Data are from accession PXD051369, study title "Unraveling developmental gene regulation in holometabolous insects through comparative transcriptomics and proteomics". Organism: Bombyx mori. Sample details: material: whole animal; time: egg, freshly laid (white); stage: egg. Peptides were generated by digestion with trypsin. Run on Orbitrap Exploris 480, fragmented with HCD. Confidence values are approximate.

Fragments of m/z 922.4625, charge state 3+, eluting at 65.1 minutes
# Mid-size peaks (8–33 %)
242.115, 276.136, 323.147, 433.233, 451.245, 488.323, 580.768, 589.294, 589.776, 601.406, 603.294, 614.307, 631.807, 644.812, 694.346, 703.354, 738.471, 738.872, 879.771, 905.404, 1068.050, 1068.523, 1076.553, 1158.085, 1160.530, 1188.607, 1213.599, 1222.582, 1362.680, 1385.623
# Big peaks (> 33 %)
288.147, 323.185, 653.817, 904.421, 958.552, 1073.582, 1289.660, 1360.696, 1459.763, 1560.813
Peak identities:
| m/z | ion |
|---|---|
| 323.185 | b2 |
| 433.233 | b3-H2O |
| 451.245 | b3 |
| 488.323 | y4 |
| 601.406 | y5 |
| 603.294 | b9(2+) |
| 614.307 | b4 |
| 644.812 | b10-H2O(2+) |
| 653.817 | b10(2+) |
| 694.346 | b11-H2O(2+) |
| 703.354 | b11(2+) |
| 738.471 | y6 |
| 738.872 | b12(2+) |
| 904.421 | b15(2+) |
| 958.552 | y8 |
| 1068.523 | b8 |
| 1073.582 | y9 |
| 1076.553 | y19(2+) |
| 1158.085 | y20(2+) |
| 1188.607 | y10 |
| 1213.599 | y21-NH3(2+) |
| 1289.660 | y11 |
| 1360.696 | y12 |
| 1459.763 | y13 |
| 1560.813 | y14 |
Assignment: K(cam)HQYPVEEHTVATDDGYHLTVLR 0.35 or (cam)-KHQYPVEEHTVATDDGYHLTVLR 0.20 or KH(cam)QYPVEEHTVATDDGYHLTVLR 0.20
Localization is not certain.
Observed mass: 2764.366 Da